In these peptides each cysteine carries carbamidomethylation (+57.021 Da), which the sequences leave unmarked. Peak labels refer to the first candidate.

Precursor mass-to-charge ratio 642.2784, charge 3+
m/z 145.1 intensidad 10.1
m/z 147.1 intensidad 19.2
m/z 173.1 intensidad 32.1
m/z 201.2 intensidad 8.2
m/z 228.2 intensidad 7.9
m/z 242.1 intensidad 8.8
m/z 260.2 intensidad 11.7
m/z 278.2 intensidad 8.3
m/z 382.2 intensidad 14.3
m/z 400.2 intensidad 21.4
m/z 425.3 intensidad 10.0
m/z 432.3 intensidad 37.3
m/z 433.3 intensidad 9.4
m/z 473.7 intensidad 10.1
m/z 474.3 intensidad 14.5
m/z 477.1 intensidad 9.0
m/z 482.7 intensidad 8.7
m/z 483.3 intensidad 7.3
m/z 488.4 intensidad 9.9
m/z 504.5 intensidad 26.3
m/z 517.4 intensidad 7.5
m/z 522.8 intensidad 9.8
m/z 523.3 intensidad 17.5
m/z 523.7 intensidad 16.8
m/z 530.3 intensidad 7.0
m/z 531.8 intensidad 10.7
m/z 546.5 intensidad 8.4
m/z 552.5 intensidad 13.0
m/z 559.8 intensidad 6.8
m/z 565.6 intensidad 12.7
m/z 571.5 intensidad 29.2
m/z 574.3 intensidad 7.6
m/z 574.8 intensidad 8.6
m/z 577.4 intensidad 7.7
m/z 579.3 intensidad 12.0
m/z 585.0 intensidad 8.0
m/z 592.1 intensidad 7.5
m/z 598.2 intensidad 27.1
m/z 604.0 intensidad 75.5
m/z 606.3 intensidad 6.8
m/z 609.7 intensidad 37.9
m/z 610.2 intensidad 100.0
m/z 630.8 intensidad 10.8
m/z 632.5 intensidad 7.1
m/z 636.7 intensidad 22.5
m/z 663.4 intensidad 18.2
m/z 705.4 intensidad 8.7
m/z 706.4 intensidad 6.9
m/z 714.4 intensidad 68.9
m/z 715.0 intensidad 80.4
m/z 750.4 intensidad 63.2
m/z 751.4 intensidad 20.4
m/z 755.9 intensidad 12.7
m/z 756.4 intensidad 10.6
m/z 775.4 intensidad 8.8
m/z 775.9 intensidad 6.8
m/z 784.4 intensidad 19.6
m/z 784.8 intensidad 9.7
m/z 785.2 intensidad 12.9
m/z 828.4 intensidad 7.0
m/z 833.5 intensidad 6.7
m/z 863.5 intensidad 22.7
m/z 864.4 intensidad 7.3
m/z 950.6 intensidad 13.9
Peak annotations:
ion	m/z
a2	145.1
y1	147.1
b2	173.1
b3-18	242.1
y2	278.2
b5-98	400.2
y4	432.3
y4 M+1	433.3
b10-98^2	482.7
b9^2	488.4
b17-98^3	517.4
b10-18^2	522.8
b10^2	531.8
y17^3	585.0
y18^3	604.0
y6	606.3
parent-98^3	609.7
parent-18^3	636.7
y7	663.4
y14^2	714.4
y8	750.4
y8 M+1	751.4
b17-98^2	775.4
y16^2	833.5
y9	863.5
y9 M+1	864.4
y10	950.6
Top hit: DGSGT[+79.9663]PSRHSLSGSSPGMK
Assignment confidence: 95%
Alternative assignments: none
Calculated mass: 1923.8146 Da
Precursor error: -0.6 ppm
Matched intensity: 49%
Cleavages seen: 12 of 18
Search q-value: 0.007
Protein's organism: Mus musculus
Order not shown by the fragments: G4-T5, P6-H9, P16-G17

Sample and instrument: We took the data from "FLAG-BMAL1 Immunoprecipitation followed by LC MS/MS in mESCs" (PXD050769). The biological material was derived from Mus musculus. Sample details: strain: embryonic stem cells; material: nuclear extract; genotype: FLAG-BMAL1 expressing; treatment: anti-FLAG immunoprecipitation; extract: anti-FLAG pull-down, on-bead tryptic digest. Proteolytic enzyme: trypsin. Which instrument and fragmentation? LTQ Orbitrap and HCD. MS2 resolution: low (0.5 m/z tolerance).